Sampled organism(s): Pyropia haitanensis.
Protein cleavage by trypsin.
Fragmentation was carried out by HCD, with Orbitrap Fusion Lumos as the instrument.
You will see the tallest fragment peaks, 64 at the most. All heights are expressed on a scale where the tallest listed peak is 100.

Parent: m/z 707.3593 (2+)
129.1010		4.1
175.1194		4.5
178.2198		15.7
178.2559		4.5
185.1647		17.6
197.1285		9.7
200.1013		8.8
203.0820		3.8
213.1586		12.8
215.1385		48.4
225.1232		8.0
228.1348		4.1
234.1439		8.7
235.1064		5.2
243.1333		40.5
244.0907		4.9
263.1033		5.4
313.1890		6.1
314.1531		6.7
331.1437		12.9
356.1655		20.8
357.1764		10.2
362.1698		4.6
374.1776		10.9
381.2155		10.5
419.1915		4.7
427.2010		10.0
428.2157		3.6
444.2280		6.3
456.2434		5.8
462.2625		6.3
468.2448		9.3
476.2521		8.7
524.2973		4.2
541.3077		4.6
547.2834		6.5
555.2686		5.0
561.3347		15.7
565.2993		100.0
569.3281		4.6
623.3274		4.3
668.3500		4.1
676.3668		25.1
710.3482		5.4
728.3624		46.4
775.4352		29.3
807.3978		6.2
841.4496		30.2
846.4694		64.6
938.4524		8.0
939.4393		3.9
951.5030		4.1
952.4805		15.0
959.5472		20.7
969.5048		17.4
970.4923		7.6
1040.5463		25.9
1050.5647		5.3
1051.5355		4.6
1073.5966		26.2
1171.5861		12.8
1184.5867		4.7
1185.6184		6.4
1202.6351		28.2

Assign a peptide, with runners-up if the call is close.
ELMAQLYPSFSK
ID confidence: 99%

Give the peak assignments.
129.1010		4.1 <y1-H2O>
175.1194		4.5 <unassigned>
178.2198		15.7 <unassigned>
178.2559		4.5 <unassigned>
185.1647		17.6 <unassigned>
197.1285		9.7 <unassigned>
200.1013		8.8 <int(AQ)>
203.0820		3.8 <unassigned>
213.1586		12.8 <unassigned>
215.1385		48.4 <a2>
225.1232		8.0 <b2-H2O>
228.1348		4.1 <unassigned>
234.1439		8.7 <y2>
235.1064		5.2 <int(SF)>
243.1333		40.5 <b2>
244.0907		4.9 <unassigned>
263.1033		5.4 <unassigned>
313.1890		6.1 <int(AQL)>
314.1531		6.7 <unassigned>
331.1437		12.9 <int(MAQ)>
356.1655		20.8 <b3-H2O>
357.1764		10.2 <unassigned>
362.1698		4.6 <unassigned>
374.1776		10.9 <b3>
381.2155		10.5 <y3>
419.1915		4.7 <int(PSFS)>
427.2010		10.0 <b4-H2O>
428.2157		3.6 <unassigned>
444.2280		6.3 <int(LMAQ)>
456.2434		5.8 <unassigned>
462.2625		6.3 <unassigned>
468.2448		9.3 <y4>
476.2521		8.7 <y8-H2O++>
524.2973		4.2 <unassigned>
541.3077		4.6 <unassigned>
547.2834		6.5 <y5-H2O>
555.2686		5.0 <b5-H2O>
561.3347		15.7 <unassigned>
565.2993		100.0 <y5>
569.3281		4.6 <unassigned>
623.3274		4.3 <unassigned>
668.3500		4.1 <b6-H2O>
676.3668		25.1 <unassigned>
710.3482		5.4 <y6-H2O>
728.3624		46.4 <y6>
775.4352		29.3 <unassigned>
807.3978		6.2 <unassigned>
841.4496		30.2 <y7>
846.4694		64.6 <unassigned>
938.4524		8.0 <unassigned>
939.4393		3.9 <unassigned>
951.5030		4.1 <y8-H2O>
952.4805		15.0 <y8-NH3>
959.5472		20.7 <unassigned>
969.5048		17.4 <y8>
970.4923		7.6 <unassigned>
1040.5463		25.9 <y9>
1050.5647		5.3 <unassigned>
1051.5355		4.6 <unassigned>
1073.5966		26.2 <unassigned>
1171.5861		12.8 <y10>
1184.5867		4.7 <unassigned>
1185.6184		6.4 <unassigned>
1202.6351		28.2 <unassigned>
Looks chimeric with: VLENLAVDVSSIR/2 at m/z 707.90, with y1 175.1194, b2 213.1586, b4 456.2434, y5 561.3347, b5 569.3281, y6 676.3668, y7 775.4352, y8 846.4694, y10 1073.5966, y11 1202.6351